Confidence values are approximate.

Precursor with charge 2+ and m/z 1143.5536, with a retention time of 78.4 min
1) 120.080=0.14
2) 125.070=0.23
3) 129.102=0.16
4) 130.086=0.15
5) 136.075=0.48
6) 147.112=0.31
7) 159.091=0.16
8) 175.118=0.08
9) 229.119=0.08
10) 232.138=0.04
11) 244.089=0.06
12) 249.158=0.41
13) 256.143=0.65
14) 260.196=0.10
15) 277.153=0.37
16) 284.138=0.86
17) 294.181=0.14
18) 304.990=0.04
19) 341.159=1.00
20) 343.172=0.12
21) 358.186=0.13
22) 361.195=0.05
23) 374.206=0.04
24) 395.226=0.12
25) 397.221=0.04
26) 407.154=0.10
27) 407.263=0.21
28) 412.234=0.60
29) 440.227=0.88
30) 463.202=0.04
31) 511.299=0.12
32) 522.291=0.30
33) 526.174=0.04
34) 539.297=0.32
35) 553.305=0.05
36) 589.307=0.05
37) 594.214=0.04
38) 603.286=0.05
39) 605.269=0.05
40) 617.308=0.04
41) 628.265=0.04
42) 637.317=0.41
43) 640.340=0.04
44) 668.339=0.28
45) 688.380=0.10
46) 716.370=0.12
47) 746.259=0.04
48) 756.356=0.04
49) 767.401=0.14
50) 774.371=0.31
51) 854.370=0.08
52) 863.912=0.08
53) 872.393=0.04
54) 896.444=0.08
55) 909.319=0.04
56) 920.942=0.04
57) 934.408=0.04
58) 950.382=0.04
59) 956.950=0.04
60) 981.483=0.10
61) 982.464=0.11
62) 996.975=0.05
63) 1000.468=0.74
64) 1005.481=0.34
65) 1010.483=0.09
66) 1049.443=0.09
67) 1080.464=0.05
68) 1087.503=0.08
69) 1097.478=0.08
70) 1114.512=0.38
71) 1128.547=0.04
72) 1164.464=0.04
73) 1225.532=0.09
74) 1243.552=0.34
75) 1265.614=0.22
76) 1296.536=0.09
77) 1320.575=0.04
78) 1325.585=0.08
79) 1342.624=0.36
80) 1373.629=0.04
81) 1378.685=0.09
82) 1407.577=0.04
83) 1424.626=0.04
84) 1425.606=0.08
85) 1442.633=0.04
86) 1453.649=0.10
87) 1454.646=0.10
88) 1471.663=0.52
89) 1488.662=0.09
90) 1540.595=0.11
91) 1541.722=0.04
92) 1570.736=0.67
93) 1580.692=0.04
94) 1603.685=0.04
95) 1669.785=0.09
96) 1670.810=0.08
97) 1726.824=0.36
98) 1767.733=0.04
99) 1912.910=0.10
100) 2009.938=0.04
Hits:
- LYPWGVVEVENPEHN[Deamidated]DFLK, secure, 99%
Modified residues: deamidation on N15
Formula: C107H152N24O32
Calculated mass: 2285.1004 Da
Error: -3.4 ppm
Bonds covered: 16 of 18
Observed mass: 2285.093 Da
Residues whose order the peaks leave open: L1-Y2, P12-E13
Peak identities:
* 120.080 = F immonium
* 129.102 = y1-H2O
* 130.086 = y1-NH3
* 136.075 = Y immonium
* 147.112 = y1
* 159.091 = W immonium
* 229.119 = int. VE
* 249.158 = a2
* 256.143 = int. PW-CO
* 260.196 = y2
* 277.153 = b2
* 284.138 = int. PW
* 341.159 = int. PWG
* 343.172 = int. WGV
* 374.206 = b3
* 407.263 = y3
* 440.227 = int. PWGV
* 522.291 = y4
* 539.297 = int. PWGVV
* 589.307 = a5
* 594.214 = int. PEHN[Deamidated]D
* 617.308 = b5
* 637.317 = y5
* 668.339 = int. PWGVVE
* 688.380 = a6
* 716.370 = b6
* 756.356 = y6-H2O
* 774.371 = y6
* 863.912 = y15^2+
* 956.950 = y16^2+
* 982.464 = y8-H2O
* 996.975 = y17-NH3^2+
* 1000.468 = y8
* 1005.481 = y17^2+
* 1097.478 = y9-NH3
* 1114.512 = y9
* 1225.532 = y10-H2O
* 1243.552 = y10
* 1325.585 = y11-NH3
* 1342.624 = y11
* 1453.649 = y12-H2O
* 1454.646 = y12-NH3
* 1471.663 = y12
* 1570.736 = y13
* 1669.785 = y14
* 1726.824 = y15
* 1912.910 = y16
* 2009.938 = y17

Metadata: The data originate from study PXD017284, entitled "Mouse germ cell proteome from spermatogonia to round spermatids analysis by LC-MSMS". Taxonomy: Mus musculus. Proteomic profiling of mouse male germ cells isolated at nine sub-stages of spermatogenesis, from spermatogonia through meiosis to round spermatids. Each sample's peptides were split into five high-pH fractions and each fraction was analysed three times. Sample details: material: male germ cells; fraction: fraction 1. Proteolysis was carried out with trypsin. Instrument and fragmentation method: Q Exactive HF, HCD.